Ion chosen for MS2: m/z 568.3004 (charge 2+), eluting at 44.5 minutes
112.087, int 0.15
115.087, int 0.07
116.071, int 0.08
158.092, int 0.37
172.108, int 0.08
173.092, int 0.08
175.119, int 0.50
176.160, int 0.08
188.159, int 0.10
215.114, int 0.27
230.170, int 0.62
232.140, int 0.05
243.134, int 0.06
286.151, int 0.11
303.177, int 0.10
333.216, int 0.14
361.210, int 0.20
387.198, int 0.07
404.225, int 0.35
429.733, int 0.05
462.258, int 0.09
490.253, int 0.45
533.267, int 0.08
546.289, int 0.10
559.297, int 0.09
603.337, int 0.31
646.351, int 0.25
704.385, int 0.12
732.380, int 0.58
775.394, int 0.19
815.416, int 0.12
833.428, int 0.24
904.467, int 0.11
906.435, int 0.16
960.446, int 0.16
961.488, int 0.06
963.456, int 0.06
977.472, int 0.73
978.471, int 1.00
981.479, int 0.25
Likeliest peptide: [+229.1629]-MELETAGR
Probability: 0.99
Molecular formula: C44[13C]4H83N12[15N]O16S; Calculated mass: 1134.5906 Da; Precursor mass error: -3.8 ppm; Backbone bonds with an ion: 7 of 7; Neutral mass: 1134.586 Da; Order taken from the database: none
Peak annotations:
| m/z | ion |
|---|---|
| 230.170 | whole tag |
| 732.380 | b4 |
| 175.119 | y1 |
| 490.253 | b2 |
| 158.092 | y1-NH3 |
| 404.225 | y4 |
| 603.337 | b3 |
| 215.114 | y2-NH3 |
| 646.351 | y6 |
| 833.428 | b5 |
| 361.210 | b1 |
| 775.394 | y7 |
| 112.087 | imm R-NH3 |
| 333.216 | a1 |
| 815.416 | b5-H2O |
| 704.385 | a4 |
| 286.151 | y3-NH3 |
| 904.467 | b6 |
| 303.177 | y3 |
| 559.297 | p-H2O++ |
| 462.258 | a2 |
| 533.267 | y5 |
| 173.092 | int(TA) |
| 387.198 | y4-NH3 |
| 961.488 | b7 |
| 243.134 | int(EL) |
| 232.140 | y2 |

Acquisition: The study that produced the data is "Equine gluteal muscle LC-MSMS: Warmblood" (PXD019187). The material is from Equus caballus. Recorded for this sample: strain: Warmblood; material: gluteus medius muscle; mixed groups: myofibrillar myopathy and control horses in one TMT10 set; extract: RIPA buffer protein extract, tryptic peptides. The peptides result from digestion with trypsin. Instrument | Q Exactive HF.